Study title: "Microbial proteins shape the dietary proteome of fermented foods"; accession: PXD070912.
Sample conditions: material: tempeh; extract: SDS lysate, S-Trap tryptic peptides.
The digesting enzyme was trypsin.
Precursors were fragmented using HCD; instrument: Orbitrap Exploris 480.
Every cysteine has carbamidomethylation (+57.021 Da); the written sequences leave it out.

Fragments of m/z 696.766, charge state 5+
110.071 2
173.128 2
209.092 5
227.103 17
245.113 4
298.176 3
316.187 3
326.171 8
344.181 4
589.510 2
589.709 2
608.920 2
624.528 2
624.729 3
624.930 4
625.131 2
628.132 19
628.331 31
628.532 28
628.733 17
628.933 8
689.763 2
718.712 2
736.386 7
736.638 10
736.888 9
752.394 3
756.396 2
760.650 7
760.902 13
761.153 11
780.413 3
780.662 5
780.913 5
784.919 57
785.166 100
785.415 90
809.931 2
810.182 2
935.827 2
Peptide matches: {"(ac)-TTVPPHSVQVHTTTHRYEAGVVPPARFEAPR": 0.60, "none of these": 0.40}
Precursor neutral mass: 3478.794 Da
Peak identities:
- 110.07: Imm-H
- 227.10: b2-H2O
- 245.11: b2
- 316.19: a3
- 326.17: b3-H2O
- 344.18: b3
- 628.13: y28^5
- 628.33: y28^5 iso1
- 628.53: y28^5 iso2
- 628.73: y28^5 iso3
- 718.71: y19+++
- 752.39: y20+++
- 935.83: y25+++